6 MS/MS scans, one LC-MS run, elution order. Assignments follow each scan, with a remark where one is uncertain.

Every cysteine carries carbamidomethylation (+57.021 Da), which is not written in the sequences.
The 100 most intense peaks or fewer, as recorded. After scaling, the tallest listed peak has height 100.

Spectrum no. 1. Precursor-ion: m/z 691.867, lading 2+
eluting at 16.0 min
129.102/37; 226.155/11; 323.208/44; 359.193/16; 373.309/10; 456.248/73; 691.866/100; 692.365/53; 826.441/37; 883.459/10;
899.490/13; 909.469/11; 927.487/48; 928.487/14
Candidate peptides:
* RAEAIVGETPPKD | 0.90
Formula: C59H99N17O21; Calculated mass: 1381.7201 Da; Matched intensity: 88%; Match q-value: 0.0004; Organism: Caulobacter vibrioides
Annotation:
ion	m/z
internal-PK	226.155
internal-PPK	323.208
y(3)	359.193
y(4)	456.248
p++	691.866
p++ iso1	692.365
b(8)	826.441
a(9)	899.490
b(9)-H2O	909.469
b(9)	927.487
b(9) iso1	928.487

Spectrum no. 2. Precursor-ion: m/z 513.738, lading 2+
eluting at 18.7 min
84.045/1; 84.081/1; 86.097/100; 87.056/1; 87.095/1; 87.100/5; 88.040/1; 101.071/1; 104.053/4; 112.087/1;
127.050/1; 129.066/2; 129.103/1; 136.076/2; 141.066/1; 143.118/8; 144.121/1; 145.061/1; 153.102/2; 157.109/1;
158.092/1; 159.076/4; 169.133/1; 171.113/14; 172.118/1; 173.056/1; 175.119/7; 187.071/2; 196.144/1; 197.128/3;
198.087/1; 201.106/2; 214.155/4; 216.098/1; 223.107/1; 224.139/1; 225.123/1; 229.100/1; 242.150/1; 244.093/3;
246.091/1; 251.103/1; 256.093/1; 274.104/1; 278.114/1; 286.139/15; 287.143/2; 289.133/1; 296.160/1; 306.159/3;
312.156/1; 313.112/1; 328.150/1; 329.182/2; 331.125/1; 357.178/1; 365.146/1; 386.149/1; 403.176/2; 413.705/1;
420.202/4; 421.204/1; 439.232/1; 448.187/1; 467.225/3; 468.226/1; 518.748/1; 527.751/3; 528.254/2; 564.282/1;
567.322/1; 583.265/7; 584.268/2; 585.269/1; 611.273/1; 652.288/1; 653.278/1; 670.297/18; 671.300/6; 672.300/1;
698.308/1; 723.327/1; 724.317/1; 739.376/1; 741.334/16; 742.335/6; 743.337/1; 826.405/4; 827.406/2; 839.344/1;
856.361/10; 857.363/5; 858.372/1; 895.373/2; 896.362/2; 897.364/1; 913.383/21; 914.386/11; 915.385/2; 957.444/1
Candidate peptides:
* LGDASYNMR | 0.99
Formula: C42H67N13O15S; Calculated mass: 1025.4600 Da; Matched intensity: 87%; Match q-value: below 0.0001; Organism: Caulobacter vibrioides
Annotation:
ion	m/z
Imm-L/I	86.097
Imm-N	87.056
Imm-L/I iso1	87.100
Imm-D	88.040
Imm-M	104.053
Imm-R-NH3	112.087
Imm-Y	136.076
internal-AS-H2O	141.066
a(2)	143.118
a(2) iso1	144.121
internal-GD-CO	145.061
b(2)-H2O	153.102
y(1)-H2O	157.109
y(1)-NH3	158.092
internal-AS	159.076
b(2)	171.113
b(2) iso1	172.118
internal-GD	173.056
y(1)	175.119
internal-DA	187.071
internal-SY-CO	223.107
internal-GDA	244.093
internal-NM	246.091
internal-SY	251.103
internal-DAS-H2O	256.093
internal-DAS	274.104
internal-YN	278.114
b(3)	286.139
b(3) iso1	287.143
y(2)-NH3	289.133
y(2)	306.159
a(4)	329.182
internal-GDAS	331.125
b(4)	357.178
internal-SYN	365.146
y(3)-NH3	403.176
y(3)	420.202
y(3) iso1	421.204
y(8)-H2O++	448.187
y(4)	583.265
y(4) iso1	584.268
y(4) iso2	585.269
y(5)-H2O	652.288
y(5)	670.297
y(5) iso1	671.300
y(5) iso2	672.300
y(6)-H2O	723.327
y(6)	741.334
y(6) iso1	742.335
y(6) iso2	743.337
y(7)	856.361
y(7) iso1	857.363
y(7) iso2	858.372
y(8)-H2O	895.373
y(8)-NH3	896.362
y(8)-NH3 iso1	897.364
y(8)	913.383
y(8) iso1	914.386
y(8) iso2	915.385

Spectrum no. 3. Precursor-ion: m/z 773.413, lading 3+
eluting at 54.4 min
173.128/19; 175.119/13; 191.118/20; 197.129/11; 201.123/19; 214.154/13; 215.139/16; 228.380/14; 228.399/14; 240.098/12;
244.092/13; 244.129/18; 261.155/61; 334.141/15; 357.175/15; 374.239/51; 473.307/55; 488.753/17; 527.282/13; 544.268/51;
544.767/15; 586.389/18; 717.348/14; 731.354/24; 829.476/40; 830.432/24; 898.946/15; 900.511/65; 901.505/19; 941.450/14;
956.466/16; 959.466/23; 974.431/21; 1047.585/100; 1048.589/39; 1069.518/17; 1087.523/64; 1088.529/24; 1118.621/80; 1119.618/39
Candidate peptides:
* LSDSKEAVEQIAFADQIVLNK | 0.99
Formula: C102H168N26O35; Calculated mass: 2317.2165 Da; Matched intensity: 80%; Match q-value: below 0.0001; Organism: Caulobacter vibrioides
Annotation:
ion	m/z
a(2)	173.128
b(2)	201.123
internal-DQ	244.092
y(2)-NH3	244.129
y(2)	261.155
internal-FAD	334.141
b(7)-H2O++	357.175
y(3)	374.239
y(4)	473.307
b(10)++	544.268
b(10)++ iso1	544.767
y(5)	586.389
b(7)	731.354
y(7)	829.476
b(8)	830.432
y(8)	900.511
b(9)-H2O	941.450
b(9)	959.466
y(9)	1047.585
y(9) iso1	1048.589
b(10)-H2O	1069.518
b(10)	1087.523
b(10) iso1	1088.529
y(10)	1118.621
y(10) iso1	1119.618

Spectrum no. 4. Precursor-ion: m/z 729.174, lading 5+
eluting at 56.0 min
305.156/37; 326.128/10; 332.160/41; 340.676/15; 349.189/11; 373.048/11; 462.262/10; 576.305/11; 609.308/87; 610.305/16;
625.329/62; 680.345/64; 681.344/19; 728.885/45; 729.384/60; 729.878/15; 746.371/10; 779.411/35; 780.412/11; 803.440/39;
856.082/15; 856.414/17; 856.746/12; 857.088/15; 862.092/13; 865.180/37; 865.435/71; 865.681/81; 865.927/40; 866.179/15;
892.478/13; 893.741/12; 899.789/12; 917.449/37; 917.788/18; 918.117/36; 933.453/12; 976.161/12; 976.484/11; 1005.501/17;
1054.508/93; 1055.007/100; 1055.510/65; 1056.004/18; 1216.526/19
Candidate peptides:
* ALGFTNIKVDEFAKPSWSRGEESAELVAPYAMK | 0.60
Annotation:
ion	m/z
y(5)++	305.156
y(3)-NH3	332.160
y(6)++	340.676
y(3)	349.189
y(5)	609.308
y(6)	680.345
y(6) iso1	681.344
y(7)	779.411
y(7) iso1	780.412
b(25)+++	917.449
b(25)+++ iso1	917.788
b(25)+++ iso2	918.117
y(19)++	1054.508
y(19)++ iso1	1055.007
y(19)++ iso2	1055.510
y(19)++ iso3	1056.004

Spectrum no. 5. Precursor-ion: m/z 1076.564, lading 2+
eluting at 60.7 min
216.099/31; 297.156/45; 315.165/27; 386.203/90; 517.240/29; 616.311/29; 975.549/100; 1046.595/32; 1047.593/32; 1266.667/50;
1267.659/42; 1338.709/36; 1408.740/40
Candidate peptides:
* NTVAMVQAAGYAPQVVEYLK | 0.90
Formula: C97H154N24O29S; Calculated mass: 2151.1034 Da; Matched intensity: 94%; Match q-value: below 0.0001; Organism: Caulobacter vibrioides
Annotation:
ion	m/z
b(2)	216.099
b(3)-H2O	297.156
b(3)	315.165
b(4)	386.203
b(5)	517.240
b(6)	616.311
y(8)	975.549
y(9)	1046.595
y(9) iso1	1047.593
y(11)	1266.667
y(11) iso1	1267.659
y(13)	1408.740

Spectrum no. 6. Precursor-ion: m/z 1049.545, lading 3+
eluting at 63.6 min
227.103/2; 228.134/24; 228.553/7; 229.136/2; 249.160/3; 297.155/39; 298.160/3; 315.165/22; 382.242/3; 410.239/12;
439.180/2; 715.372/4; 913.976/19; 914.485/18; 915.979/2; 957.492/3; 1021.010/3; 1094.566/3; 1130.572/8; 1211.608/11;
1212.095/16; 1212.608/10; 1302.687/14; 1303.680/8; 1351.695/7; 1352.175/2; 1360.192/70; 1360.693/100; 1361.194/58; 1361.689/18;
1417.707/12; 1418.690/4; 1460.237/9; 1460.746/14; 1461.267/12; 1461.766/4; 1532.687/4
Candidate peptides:
* VQSIPTVYAFVDGRPVDAFQGALPESQVR | 0.90
Formula: C142H220N38O43; Calculated mass: 3145.6196 Da; Matched intensity: 85%; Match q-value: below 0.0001; Organism: Caulobacter vibrioides
Annotation:
ion	m/z
internal-PE	227.103
b(2)	228.134
b(2) iso1	229.136
b(3)-H2O	297.155
b(3)-H2O iso1	298.160
b(3)	315.165
b(4)-H2O	410.239
y(6)	715.372
y(17)++	913.976
y(17)++ iso1	914.485
y(19)++	1021.010
y(20)++	1094.566
y(22)++	1211.608
y(12)	1302.687
y(12) iso1	1303.680
y(25)-NH3++	1351.695
y(25)++	1360.192
y(25)++ iso1	1360.693
y(25)++ iso2	1361.194
y(25)++ iso3	1361.689
y(13)	1417.707
y(27)++	1460.237
y(27)++ iso1	1460.746

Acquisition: The biological material was derived from Caulobacter vibrioides. Sample details: strain: NA1000 derivative; material: cells; extract: anti-FLAG co-immunoprecipitation after formaldehyde crosslinking. The protein sample was treated with trypsin for digestion. Fragmentation by HCD; spectra measured on Q Exactive Plus.